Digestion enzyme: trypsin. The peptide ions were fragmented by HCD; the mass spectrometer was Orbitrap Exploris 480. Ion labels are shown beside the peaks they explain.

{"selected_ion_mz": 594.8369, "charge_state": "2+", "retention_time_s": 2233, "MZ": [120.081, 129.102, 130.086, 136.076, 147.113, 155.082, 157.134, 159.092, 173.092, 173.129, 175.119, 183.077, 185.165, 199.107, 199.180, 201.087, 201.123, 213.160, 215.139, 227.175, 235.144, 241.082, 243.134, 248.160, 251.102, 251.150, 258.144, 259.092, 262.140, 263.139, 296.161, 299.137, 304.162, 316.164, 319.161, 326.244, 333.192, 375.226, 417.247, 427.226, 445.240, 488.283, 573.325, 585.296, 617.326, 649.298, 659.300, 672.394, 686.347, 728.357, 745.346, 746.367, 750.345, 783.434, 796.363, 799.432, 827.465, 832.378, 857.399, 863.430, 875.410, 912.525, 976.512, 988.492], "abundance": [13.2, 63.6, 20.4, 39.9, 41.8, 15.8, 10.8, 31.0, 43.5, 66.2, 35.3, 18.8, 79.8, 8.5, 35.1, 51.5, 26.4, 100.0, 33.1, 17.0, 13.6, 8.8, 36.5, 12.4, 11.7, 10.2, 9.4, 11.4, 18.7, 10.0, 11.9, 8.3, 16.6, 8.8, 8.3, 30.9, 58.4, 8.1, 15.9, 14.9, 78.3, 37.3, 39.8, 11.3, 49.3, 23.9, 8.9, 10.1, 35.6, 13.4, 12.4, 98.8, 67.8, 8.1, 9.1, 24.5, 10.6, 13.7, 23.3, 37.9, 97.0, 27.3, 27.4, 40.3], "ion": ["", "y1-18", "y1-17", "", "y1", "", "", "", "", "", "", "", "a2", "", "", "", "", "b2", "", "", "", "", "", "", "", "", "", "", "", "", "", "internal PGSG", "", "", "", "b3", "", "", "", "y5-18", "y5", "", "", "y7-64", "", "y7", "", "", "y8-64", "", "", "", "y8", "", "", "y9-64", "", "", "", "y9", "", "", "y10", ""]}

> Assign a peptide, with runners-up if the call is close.
VILITGM(+15.99)PGSGK
Probability: 99%

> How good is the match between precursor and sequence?
The error is +0.7 ppm relative to the theoretical m/z of 594.8365.